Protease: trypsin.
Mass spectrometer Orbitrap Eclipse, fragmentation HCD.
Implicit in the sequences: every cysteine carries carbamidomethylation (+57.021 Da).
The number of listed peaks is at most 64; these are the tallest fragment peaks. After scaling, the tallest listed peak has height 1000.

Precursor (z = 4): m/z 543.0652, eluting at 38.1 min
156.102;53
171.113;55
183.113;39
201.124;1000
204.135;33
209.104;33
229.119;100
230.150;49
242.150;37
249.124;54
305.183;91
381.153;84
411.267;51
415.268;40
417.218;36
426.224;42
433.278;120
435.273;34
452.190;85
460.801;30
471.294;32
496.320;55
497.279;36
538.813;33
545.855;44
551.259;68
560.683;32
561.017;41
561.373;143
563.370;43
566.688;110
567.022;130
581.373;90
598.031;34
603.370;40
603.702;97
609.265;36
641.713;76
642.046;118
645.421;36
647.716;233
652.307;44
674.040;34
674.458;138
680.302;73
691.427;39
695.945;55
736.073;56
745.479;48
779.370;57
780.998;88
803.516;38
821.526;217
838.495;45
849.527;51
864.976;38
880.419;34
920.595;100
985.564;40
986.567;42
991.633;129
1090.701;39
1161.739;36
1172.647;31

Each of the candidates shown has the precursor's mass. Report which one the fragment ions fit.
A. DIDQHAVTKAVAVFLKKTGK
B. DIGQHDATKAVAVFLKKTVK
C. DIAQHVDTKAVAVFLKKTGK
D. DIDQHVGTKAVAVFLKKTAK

Answer: A (DIDQHAVTKAVAVFLKKTGK). Number of matched b and y ions: 27 for A, 3 for B, 22 for C and 6 for D.

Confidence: near certain, 99%
Peak identities: a2 at 201.124, y18^3+ at 647.716, y7 at 821.526, y5 at 561.373, y6 at 674.458, y16^3+ isotope at 567.022, y9 at 991.633, y4 at 433.278, y16^3+ at 566.688, y8 at 920.595, b2 at 229.119, y3 at 305.183, y11^2+ at 581.373, y15^2+ at 780.998, int(DQHA) at 452.190, int(DQH) at 381.153, b6 at 680.302, b7 at 779.370, int(AV) at 171.113, y9^2+ at 496.320, y13^2+ at 695.945, y16^2+ at 849.527, y7^2+ at 411.267, int(TK) at 230.150, y14^2+ at 745.479, a6 at 652.307, y10^2+ at 545.855, y4-18 at 415.268, y10 at 1090.701, y7-18 at 803.516, int(AVA) at 242.150, y12^2+ at 645.421, b5 at 609.265, y11 at 1161.739, b8 at 880.419, int(HA) at 209.104, y2 at 204.135, prec-17^4+ at 538.813, y8^2+ at 460.801